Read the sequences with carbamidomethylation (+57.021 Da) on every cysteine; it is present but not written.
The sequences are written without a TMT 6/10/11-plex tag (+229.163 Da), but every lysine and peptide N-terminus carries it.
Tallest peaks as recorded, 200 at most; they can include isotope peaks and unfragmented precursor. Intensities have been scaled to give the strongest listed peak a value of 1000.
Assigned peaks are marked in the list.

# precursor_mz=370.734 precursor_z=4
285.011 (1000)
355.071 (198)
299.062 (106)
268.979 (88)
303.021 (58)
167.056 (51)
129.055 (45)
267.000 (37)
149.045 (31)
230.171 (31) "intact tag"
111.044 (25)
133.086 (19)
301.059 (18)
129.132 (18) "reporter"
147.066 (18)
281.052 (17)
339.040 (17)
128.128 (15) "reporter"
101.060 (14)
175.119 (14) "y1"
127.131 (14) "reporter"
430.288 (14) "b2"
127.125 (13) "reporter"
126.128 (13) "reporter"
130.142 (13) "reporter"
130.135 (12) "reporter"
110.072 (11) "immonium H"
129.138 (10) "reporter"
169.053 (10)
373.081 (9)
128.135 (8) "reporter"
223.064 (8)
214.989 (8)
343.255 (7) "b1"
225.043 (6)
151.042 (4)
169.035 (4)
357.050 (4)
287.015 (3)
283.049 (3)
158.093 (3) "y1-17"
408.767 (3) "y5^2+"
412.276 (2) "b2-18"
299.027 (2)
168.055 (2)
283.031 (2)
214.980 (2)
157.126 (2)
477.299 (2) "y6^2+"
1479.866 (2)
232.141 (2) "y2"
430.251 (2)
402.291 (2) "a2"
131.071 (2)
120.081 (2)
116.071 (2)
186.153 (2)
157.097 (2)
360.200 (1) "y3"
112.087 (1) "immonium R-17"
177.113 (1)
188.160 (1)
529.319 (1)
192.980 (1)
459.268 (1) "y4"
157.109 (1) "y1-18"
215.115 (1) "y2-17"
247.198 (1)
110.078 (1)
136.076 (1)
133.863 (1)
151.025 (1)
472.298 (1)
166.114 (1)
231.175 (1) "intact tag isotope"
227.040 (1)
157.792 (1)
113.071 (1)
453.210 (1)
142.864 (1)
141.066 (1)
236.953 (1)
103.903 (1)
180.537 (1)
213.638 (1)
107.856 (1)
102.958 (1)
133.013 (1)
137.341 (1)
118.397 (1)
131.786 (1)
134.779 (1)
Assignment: LSPHKVQGR, probability 0.90
Theoretical neutral mass: 1478.9087 Da; Protein: Immortalization up-regulated protein (IMUP, Q9GZP8); Residues: 28-36; Species: Homo sapiens

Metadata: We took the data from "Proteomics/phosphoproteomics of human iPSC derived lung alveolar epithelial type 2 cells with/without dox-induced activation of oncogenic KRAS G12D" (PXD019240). The sample comes from Homo sapiens. Sample details: strain: iPSC line with NKX2-1 GFP and SFTPC tdTomato reporters; material: iPSC-derived alveolar epithelial type 2 cells; genotype: doxycycline-inducible KRAS G12D in AAVS1; extract: whole proteome; tmt mix: doxycycline vs vehicle. The proteins had been digested by trypsin. Mass spectrometer: Q Exactive HF-X. These are deconvoluted peaks, so an ion of higher charge, the precursor included, can appear at its 1+ m/z.